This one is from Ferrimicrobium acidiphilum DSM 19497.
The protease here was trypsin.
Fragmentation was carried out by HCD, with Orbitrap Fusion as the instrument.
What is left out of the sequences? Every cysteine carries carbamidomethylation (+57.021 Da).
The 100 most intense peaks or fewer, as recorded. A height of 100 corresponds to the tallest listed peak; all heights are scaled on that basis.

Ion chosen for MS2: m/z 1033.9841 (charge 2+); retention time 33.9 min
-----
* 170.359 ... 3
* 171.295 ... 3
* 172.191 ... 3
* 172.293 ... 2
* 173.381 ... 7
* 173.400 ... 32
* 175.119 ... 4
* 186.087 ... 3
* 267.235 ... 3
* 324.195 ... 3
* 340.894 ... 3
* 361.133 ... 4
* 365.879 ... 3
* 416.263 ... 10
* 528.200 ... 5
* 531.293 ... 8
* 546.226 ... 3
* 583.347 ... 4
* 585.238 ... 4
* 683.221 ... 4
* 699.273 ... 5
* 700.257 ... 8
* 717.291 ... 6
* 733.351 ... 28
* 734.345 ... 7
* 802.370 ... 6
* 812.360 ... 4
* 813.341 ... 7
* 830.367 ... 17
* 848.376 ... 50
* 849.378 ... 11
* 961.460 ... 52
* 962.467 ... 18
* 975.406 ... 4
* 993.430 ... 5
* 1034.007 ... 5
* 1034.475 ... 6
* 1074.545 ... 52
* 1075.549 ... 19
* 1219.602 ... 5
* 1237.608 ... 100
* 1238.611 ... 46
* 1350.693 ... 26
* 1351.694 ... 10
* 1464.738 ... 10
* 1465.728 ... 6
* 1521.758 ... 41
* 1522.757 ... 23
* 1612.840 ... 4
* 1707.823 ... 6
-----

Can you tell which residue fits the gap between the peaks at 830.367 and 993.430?
The spacing of 163.063 matches tyrosine (Y), whose residue mass is 163.063.

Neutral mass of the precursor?
2065.954 Da, found by subtracting 1.00728 from the m/z and multiplying the difference by 2.

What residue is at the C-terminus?
Arginine, written R.

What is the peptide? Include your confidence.
SSADGQGNIYLLDSDDQIR (very strong)

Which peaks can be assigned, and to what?
y1 175.119, internal-GQ 186.087, b4 361.133, y3 416.263, y4 531.293, b8-H2O 699.273, b8-NH3 700.257, y6 733.351, a9 802.370, b9-H2O 812.360, b9-NH3 813.341, b9 830.367, y7 848.376, y7 13C 849.378, y8 961.460, y8 13C 962.467, b10 993.430, y9 1074.545, y9 13C 1075.549, b12 1219.602, y10 1237.608, y10 13C 1238.611, y11 1350.693, y11 13C 1351.694, y12 1464.738, y13 1521.758, y13 13C 1522.757

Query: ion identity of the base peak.
The peak at m/z 1237.608 belongs to y10, i.e. the last 10 residues (YLLDSDDQIR), charge 1+.

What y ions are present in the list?
y1, y3, y4, y6, y7, y8, y9, y10, y11, y12 and y13.

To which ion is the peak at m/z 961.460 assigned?
The signal at m/z 961.460 corresponds to y8, namely the last 8 residues (LDSDDQIR), charge 1+.

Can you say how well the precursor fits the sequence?
The theoretical m/z is 1033.9849, which gives an error of -0.8 ppm.